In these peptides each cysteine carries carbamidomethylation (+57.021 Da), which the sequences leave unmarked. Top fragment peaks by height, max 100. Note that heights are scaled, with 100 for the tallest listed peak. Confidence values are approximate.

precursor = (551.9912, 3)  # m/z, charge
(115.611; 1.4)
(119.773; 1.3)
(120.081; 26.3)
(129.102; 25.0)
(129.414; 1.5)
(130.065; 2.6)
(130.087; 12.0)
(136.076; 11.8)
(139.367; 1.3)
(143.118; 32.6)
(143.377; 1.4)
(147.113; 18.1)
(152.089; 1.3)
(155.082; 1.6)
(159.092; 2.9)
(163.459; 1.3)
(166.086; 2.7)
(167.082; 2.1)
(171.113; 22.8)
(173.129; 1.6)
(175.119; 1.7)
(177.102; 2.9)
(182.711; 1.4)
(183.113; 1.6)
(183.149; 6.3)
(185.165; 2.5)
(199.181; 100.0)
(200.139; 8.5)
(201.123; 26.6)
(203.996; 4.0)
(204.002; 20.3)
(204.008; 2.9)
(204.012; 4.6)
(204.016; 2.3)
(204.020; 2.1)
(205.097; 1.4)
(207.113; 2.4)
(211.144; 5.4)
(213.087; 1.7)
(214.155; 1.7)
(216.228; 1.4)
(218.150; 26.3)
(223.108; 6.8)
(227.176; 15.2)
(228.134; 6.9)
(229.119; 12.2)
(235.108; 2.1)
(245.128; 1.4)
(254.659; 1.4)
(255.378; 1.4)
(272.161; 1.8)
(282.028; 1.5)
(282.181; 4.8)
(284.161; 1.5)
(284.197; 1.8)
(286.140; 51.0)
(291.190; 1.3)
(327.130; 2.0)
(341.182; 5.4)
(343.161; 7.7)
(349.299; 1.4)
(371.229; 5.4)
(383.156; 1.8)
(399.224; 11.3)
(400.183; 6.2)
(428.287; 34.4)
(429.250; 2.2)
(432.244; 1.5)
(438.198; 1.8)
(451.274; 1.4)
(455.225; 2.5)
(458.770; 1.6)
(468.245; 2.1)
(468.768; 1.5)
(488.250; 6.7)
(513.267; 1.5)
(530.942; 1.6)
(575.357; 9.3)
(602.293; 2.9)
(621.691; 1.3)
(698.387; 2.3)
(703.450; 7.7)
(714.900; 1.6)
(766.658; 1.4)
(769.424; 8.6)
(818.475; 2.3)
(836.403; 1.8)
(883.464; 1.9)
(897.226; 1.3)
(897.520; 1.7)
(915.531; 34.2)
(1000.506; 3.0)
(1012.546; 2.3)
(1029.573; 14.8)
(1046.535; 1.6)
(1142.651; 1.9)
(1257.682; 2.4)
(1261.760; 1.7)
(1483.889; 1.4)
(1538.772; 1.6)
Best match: IIGIDINPDKFPLAK 99%
Elemental formula: C78H128N18O21 | Theoretical neutral mass: 1652.9501 Da | Precursor mass error: +1.0 ppm | Bond coverage: 12 of 14 | Observed mass: 1652.952 Da | Stretches of unproven order: P12-L13
Assignments:
- 120.081: immonium F
- 129.102: y1-H2O
- 130.087: y1-NH3
- 143.118: IG-CO internal
- 147.113: y1
- 171.113: IG internal
- 183.149: PL-CO internal
- 199.181: a2
- 200.139: y2-H2O
- 201.123: y2-NH3
- 211.144: PL internal
- 213.087: PD internal
- 218.150: y2
- 227.176: b2
- 228.134: IN internal
- 229.119: ID internal
- 245.128: FP internal
- 282.181: PLA internal
- 284.197: b3
- 286.140: GID internal
- 327.130: NPD internal
- 341.182: PDK internal
- 343.161: DIN internal
- 399.224: IGID internal
- 428.287: y4
- 429.250: FPLA internal
- 455.225: NPDK internal
- 488.250: PDKF internal
- 575.357: y5
- 698.387: PDKFPL internal
- 703.450: y6
- 818.475: y7
- 897.520: y8-H2O
- 915.531: y8
- 1012.546: y9-NH3
- 1029.573: y9
- 1142.651: y10
- 1257.682: y11

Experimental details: Proteolytic enzyme: trypsin. Which instrument? Q Exactive.